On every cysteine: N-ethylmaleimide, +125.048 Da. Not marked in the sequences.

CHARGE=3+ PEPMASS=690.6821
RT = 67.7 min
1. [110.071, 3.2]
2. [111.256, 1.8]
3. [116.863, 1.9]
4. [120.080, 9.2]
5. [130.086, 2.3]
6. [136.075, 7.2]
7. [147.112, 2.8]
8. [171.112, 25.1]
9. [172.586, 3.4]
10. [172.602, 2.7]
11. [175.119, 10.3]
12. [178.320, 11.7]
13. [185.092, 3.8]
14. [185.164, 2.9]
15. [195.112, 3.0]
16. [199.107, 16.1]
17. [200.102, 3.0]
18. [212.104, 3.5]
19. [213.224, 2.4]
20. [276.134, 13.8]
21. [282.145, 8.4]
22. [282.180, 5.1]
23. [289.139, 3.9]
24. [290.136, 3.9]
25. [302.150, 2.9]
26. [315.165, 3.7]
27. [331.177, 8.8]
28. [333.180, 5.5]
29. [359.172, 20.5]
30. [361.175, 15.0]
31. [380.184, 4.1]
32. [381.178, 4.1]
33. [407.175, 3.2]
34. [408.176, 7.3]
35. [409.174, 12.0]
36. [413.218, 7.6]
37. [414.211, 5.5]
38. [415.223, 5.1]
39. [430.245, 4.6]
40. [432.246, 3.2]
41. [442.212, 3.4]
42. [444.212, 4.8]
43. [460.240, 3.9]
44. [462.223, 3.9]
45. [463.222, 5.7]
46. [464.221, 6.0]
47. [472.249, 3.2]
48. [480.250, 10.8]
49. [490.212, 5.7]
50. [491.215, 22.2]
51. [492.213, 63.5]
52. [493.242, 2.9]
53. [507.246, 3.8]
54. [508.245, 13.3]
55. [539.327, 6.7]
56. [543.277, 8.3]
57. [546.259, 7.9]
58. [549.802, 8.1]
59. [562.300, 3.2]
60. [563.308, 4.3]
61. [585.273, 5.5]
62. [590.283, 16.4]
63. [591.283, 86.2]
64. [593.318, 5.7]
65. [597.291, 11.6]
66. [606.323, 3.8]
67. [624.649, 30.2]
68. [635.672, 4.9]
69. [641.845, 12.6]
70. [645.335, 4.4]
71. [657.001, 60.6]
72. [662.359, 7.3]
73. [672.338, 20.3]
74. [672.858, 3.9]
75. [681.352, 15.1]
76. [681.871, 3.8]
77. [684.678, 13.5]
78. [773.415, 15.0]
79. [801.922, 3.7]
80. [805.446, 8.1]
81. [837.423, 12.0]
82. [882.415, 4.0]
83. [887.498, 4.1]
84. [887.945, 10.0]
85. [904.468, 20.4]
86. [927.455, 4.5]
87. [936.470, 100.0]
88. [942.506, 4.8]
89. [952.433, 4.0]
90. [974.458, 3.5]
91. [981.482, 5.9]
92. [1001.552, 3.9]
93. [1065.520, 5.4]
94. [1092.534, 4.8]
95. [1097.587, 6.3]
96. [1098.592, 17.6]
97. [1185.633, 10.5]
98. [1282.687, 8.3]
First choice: TPPTAEEAAM(ox)LHELFIQR
Certainty: 90%
Modified residues: oxidation on M10
Formula: C91H144N24O29S
Theoretical neutral mass: 2069.0252 Da
Precursor mass error: -0.3 ppm
Share of listed intensity explained: 34%
Backbone bonds with an ion: 9 of 17
Measured neutral mass: 2069.024 Da
Fragment annotation: y1 +R (175.12) | y6 (805.45) | y7 +H (942.51) | y11²⁺ (672.86) | y14²⁺ +AEE (837.42) | y15²⁺ +T (887.95) | y16²⁺ +P (936.47) | y16³⁺ (624.65) | y17³⁺ +P (657.00) | b2 +TP (199.11) | b6 (597.29) | y9-NH3²⁺ (593.32) | y16-CH4SO²⁺ (904.47) | y16-H2O²⁺ (927.46) | a2 (171.11) | prec-H2O³⁺ (684.68) | imm H (110.07) | imm F (120.08)

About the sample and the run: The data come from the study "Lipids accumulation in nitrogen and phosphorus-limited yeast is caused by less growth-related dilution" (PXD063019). Species listed for the study: Yarrowia lipolytica and Rhodotorula toruloides. Sample conditions: strain: IFO0880; material: cells; method: label-free data-dependent acquisition, Orbitrap Fusion Lumos. Protease used: trypsin. The spectra were recorded with HCD fragmentation.